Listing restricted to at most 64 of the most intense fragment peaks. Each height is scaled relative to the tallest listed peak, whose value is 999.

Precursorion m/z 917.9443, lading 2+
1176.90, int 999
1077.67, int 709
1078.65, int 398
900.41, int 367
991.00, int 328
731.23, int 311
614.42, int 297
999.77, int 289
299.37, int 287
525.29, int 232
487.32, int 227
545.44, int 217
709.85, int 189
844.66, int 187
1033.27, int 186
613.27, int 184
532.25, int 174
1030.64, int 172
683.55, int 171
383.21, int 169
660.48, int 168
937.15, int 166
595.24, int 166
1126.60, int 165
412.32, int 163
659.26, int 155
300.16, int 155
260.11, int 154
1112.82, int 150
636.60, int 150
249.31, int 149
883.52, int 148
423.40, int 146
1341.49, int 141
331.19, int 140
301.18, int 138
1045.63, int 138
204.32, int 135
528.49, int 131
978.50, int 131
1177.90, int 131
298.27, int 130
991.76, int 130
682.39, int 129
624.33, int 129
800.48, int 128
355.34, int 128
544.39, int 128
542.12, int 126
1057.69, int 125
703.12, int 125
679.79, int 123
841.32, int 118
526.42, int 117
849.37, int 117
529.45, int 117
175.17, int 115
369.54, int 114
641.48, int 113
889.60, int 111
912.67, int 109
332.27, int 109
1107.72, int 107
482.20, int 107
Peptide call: DTNGDGVVSPQEAAAYIK
How sure: good
Other possibilities: none close
Elemental formula: C78H123N21O30
Monoisotopic mass: 1833.8745 Da
Precursor mass error: -0.2 ppm
Share of listed intensity explained: 26%
Cleavages seen: 6 of 17
Organism: Deinococcus radiodurans
Precursor neutral mass: 1833.874 Da
Assigned peaks: b3 (331.19), y3 (423.40), y6 (636.60), b7-H2O (641.48), y9 (991.00), y10 (1077.67), y10 13C (1078.65), y11 (1176.90), y11 13C (1177.90)

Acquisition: The proteins were cleaved with trypsin. Ion dissociation was performed by HCD. Expect fragment mass errors of up to 0.5 m/z.